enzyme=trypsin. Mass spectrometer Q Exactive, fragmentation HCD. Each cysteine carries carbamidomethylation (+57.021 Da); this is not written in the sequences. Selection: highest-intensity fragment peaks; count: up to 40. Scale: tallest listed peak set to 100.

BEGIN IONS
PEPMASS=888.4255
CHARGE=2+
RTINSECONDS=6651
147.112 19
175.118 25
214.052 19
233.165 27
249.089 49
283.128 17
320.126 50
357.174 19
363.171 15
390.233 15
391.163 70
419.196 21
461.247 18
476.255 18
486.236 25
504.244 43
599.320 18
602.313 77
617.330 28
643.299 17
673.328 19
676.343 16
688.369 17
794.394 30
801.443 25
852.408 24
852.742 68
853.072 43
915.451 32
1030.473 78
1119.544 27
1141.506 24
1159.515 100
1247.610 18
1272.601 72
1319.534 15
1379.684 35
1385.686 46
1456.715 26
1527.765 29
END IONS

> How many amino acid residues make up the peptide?
It has 17 residues.

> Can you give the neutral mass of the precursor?
Computed: 1774.836 Da. Method: (m/z − 1.00728) × 2.

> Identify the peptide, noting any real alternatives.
{"TM[+15.9949]AALLEN[+0.9840]GQQPDGSVK": 0.99}

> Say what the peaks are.
y1 147.112, b2 249.089, b3 320.126, a4 363.171, y4 390.233, b4 391.163, a5 476.255, b5-H2O 486.236, b5 504.244, b6-H2O 599.320, y6 602.313, b6 617.330, y9 915.451, y10 1030.473, y11-H2O 1141.506, y11 1159.515, y12 1272.601, y13 1385.686, y14 1456.715, y15 1527.765

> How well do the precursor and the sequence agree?
Taking 888.4276 as the calculated m/z, the error equals -2.4 ppm.

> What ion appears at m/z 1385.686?
It is y13 at m/z 1385.686: the last 13 residues (LLENGQQPDGSVK), charge 1+.

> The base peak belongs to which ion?
m/z 1159.515: y11, the last 11 residues (ENGQQPDGSVK), charge 1+.